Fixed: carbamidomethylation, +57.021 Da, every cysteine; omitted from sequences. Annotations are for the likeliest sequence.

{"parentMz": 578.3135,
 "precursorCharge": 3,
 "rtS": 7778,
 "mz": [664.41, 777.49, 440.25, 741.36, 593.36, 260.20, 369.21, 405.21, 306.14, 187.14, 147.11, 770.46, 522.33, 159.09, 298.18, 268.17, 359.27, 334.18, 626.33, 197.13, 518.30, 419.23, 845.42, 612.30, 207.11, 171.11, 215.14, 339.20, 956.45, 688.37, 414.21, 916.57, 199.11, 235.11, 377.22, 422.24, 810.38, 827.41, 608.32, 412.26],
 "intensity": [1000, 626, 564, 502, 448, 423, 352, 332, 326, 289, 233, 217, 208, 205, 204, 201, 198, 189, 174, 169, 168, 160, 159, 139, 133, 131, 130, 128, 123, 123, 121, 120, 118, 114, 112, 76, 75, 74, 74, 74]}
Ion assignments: 147.11 is y_1 +K, 260.20 is y_2 +L, 359.27 is y_3 +V, 522.33 is y_4 +Y, 593.36 is y_5 +A, 664.41 is y_6 +A, 777.49 is y_7 +L, 199.11 is b_2 +TP, 298.18 is b_3 +V, 369.21 is b_4 +A, 440.25 is b_5 +A, 626.33 is b_6 +W, 741.36 is b_7 +D, 956.45 is b_9 +SQ, 422.24 is b_5-H2O, 608.32 is b_6-H2O, 810.38 is b_8-H2O, 171.11 is a_2, 412.26 is a_5, 197.13 is int PV, 207.11 is int AY-CO, 235.11 is int AY, 268.17 is int PVA, 306.14 is int AAY, 334.18 is int AYV, 339.20 is int PVAA, 405.21 is int AAYV, 419.23 is int LAAY, 159.09 is imm W
Sequence: TPVAAWDSQLAAYVLK [very likely, 95%]
Elemental formula: C81H125N19O23; Matched intensity: 82%; Cleavages seen: 13 of 15; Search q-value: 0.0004; From protein: DNA polymerase I (polA, A0A1Z3NB32); Position in protein: 402-417; Observed mass: 1731.919 Da; Order not shown by the fragments: T1-P2, S8-Q9

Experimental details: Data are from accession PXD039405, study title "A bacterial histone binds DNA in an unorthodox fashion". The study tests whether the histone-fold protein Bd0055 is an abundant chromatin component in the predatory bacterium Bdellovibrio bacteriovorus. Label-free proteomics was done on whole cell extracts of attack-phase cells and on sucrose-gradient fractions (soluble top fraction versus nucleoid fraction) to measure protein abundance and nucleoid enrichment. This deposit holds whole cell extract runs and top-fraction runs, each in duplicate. Recorded for this sample: organism: Bdellovibrio bacteriovorus; material: cells; extract: whole cell extract; method: Q Exactive, HCD, 120 min gradient. The proteins were cleaved with trypsin. Peptides were fragmented with HCD.